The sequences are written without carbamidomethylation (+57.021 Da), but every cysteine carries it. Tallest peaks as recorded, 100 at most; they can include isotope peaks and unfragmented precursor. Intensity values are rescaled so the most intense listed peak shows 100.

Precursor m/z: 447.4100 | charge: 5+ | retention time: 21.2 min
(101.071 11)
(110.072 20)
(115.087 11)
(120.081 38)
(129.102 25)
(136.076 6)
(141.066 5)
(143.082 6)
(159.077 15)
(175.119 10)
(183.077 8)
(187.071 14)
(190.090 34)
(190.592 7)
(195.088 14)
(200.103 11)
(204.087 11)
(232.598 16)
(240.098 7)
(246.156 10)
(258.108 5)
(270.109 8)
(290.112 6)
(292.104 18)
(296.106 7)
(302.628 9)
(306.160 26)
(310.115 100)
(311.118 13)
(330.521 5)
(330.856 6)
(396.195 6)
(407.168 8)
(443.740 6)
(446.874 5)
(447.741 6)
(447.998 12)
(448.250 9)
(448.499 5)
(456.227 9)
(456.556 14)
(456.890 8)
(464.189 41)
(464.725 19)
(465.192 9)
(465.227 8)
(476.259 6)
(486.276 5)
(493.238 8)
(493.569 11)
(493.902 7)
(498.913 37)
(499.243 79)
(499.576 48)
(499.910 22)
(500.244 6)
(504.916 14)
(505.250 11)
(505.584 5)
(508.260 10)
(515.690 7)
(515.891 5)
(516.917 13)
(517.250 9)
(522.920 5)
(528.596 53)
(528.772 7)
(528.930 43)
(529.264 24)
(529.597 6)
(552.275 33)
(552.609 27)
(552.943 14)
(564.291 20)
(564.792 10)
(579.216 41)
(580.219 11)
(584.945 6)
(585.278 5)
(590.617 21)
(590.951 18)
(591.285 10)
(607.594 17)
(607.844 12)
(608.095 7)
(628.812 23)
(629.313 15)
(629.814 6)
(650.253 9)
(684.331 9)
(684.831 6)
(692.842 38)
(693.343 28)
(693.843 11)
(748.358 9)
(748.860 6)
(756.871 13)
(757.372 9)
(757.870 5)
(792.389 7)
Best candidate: HGDPGDAAQQEAKHREAEMR - 0.99
Calculated mass: 2232.0090 Da
Explained intensity: 64%
Bonds covered: 15 of 19
Source protein: Programmed cell death protein 5 (PDCD5, O14737)
Location: 21-40
Organism: Homo sapiens
Matched peaks: y1 +R 175.119, y2 +M 306.160, y6²⁺ 396.195, y7²⁺ +H 464.725, y8²⁺ +K 528.772, y9²⁺ +A 564.291, y10²⁺ +E 628.812, y11²⁺ +Q 692.842, y12²⁺ +Q 756.871, y12³⁺ 504.916, y13²⁺ +A 792.389, y13³⁺ 528.596, y14³⁺ +A 552.275, y15³⁺ +D 590.617, b2 +HG 195.088, b3 +D 310.115, b4 +P 407.168, b4²⁺ 204.087, b5 +G 464.189, b5²⁺ 232.598, b6 +D 579.216, b6²⁺ 290.112, b7 +A 650.253, y11-NH3²⁺ 684.331, y12-NH3²⁺ 748.358, b3-H2O 292.104, internal-AA-CO 115.087, internal-AA 143.082, internal-DA-CO 159.077, internal-DA 187.071, internal-AQ 200.103, internal-QE-H2O 240.098, internal-QE 258.108, internal-GDP 270.109, imm(Q) 101.071, imm(H) 110.072, b3 iso1 311.118, b5 iso1 465.192, y7²⁺ iso1 465.227, y12³⁺ iso1 505.250, y12³⁺ iso2 505.584, y13³⁺ iso1 528.930, y13³⁺ iso2 529.264, y13³⁺ iso3 529.597, y14³⁺ iso1 552.609, y14³⁺ iso2 552.943, y9²⁺ iso1 564.792, b6 iso1 580.219, y15³⁺ iso1 590.951, y15³⁺ iso2 591.285, y10²⁺ iso1 629.313, y10²⁺ iso2 629.814, y11-NH3²⁺ iso1 684.831, y11²⁺ iso1 693.343, y11²⁺ iso2 693.843, y12-NH3²⁺ iso1 748.860, y12²⁺ iso1 757.372, y12²⁺ iso2 757.870

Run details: Source organism: Homo sapiens. Sample conditions: strain: K562; material: cytoplasmic fraction; extract: total protein; method: nanoLC-MS/MS Q Exactive Plus, data-dependent; fraction: unfractionated. Enzymatic digestion was performed using trypsin. These are HCD spectra.